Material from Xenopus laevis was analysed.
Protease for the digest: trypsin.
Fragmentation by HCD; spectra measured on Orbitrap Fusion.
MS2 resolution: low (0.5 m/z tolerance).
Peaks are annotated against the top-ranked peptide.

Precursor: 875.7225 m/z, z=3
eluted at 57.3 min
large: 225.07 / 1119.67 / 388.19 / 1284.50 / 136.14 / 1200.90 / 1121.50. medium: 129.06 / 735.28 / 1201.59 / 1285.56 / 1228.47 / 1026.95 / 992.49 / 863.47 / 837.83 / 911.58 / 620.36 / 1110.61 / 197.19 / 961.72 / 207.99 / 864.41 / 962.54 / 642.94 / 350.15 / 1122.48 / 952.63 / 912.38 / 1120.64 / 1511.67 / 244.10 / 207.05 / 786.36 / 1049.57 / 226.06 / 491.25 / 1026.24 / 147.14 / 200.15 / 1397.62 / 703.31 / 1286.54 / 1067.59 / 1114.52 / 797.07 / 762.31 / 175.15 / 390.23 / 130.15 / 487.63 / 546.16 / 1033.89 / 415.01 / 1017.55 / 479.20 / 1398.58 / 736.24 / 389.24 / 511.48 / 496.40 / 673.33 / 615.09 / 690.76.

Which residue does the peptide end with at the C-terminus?
Arginine, R.

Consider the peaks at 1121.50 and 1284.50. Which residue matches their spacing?
The gap is 163.00, which matches tyrosine (Y), residue mass 163.06.

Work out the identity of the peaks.
Imm-Y at 136.14 | y1 at 175.15 | a2 at 197.19 | b2-H2O at 207.05 | b2 at 225.07 | y2-H2O at 244.10 | b3 at 388.19 | b3 13C at 389.24 | y3 at 390.23 | y4 at 491.25 | b9^2 at 615.09 | y5 at 620.36 | y10^2 at 642.94 | b5 at 703.31 | y6 at 735.28 | y6 13C at 736.24 | b6-H2O at 786.36 | y13^2 at 837.83 | y7 at 863.47 | y14^2 at 911.58 | y8 at 992.49 | y16-H2O^2 at 1017.55 | y16^2 at 1026.95 | b8 at 1114.52 | y17^2 at 1119.67 | y9 at 1121.50 | y9 13C at 1122.48 | y18^2 at 1200.90 | b9 at 1228.47 | y10 at 1284.50 | y10 13C at 1285.56 | y11 at 1397.62 | y11 13C at 1398.58 | y12 at 1511.67

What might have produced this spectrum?
SHYWETFYNIYEEKDETQSR, near certain, 99%

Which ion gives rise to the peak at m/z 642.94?
m/z 642.94 represents y10^2, namely the last 10 residues (YEEKDETQSR), charge 2+.

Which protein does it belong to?
Interferon-induced very large GTPase 1 isoform X1 (LOC108703954, A0A8J0U687), residues 1357 to 1376.

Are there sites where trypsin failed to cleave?
The chain stayed uncut after K14, which makes 1.

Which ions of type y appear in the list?
y1, y3, y4, y5, y6, y7, y8, y9, y10, y11, y12, y13, y14, y16, y17 and y18.